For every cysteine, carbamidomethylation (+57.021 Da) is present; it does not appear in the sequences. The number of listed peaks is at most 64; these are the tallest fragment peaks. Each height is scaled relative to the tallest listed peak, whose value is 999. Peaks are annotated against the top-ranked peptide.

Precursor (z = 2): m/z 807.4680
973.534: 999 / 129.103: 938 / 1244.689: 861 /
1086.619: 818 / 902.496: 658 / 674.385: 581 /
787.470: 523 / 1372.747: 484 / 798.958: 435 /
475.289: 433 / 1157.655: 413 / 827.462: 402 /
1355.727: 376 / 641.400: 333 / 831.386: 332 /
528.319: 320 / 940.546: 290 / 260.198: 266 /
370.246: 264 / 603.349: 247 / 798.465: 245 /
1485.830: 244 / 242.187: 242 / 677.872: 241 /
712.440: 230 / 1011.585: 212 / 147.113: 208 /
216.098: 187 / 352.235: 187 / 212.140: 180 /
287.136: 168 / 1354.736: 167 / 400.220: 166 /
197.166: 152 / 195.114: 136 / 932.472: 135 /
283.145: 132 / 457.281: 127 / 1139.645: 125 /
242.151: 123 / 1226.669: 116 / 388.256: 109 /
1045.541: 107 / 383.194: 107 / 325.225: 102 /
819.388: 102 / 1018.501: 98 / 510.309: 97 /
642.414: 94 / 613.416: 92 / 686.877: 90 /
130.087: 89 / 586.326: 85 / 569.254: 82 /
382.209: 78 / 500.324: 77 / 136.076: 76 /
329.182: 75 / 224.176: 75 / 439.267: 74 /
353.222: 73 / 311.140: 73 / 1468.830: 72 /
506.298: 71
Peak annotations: {"y1-H2O": 129.103, "y1-NH3": 130.087, "y1": 147.113, "internal-QS": 216.098, "b2-H2O": 224.176, "internal-IQ": 242.151, "b2": 242.187, "y2": 260.198, "internal-QSA": 287.136, "internal-IQS": 329.182, "b3-H2O": 352.235, "b3-NH3": 353.222, "b3": 370.246, "y3": 388.256, "internal-IQSA": 400.220, "b4-H2O": 439.267, "b4": 457.281, "y4": 475.289, "a5": 500.324, "b10^2+": 506.298, "b5-H2O": 510.309, "b5": 528.319, "y5-NH3": 586.326, "y5": 603.349, "b6": 641.400, "y6": 674.385, "b13^2+": 677.872, "y13^2+": 686.877, "b7": 712.440, "y7": 787.470, "parent-H2O^2+": 798.465, "parent-NH3^2+": 798.958, "b8": 827.462, "y8": 902.496, "b9": 940.546, "y9": 973.534, "b10": 1011.585, "y10": 1086.619, "b11": 1139.645, "y11": 1157.655, "b12": 1226.669, "y12": 1244.689, "b13": 1354.736, "y13-NH3": 1355.727, "y13": 1372.747, "y14": 1485.830}
Assignment: KIQSALADIAQSQLK
Match confidence: high
Molecular formula: C70H124N20O23 | Monoisotopic mass: 1612.9148 Da | Error: +4.1 ppm | Explained intensity: 86% | Bonds covered: 14 of 14 | Observed mass: 1612.921 Da

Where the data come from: The sample was obtained from Homo sapiens. Fragmentation | HCD.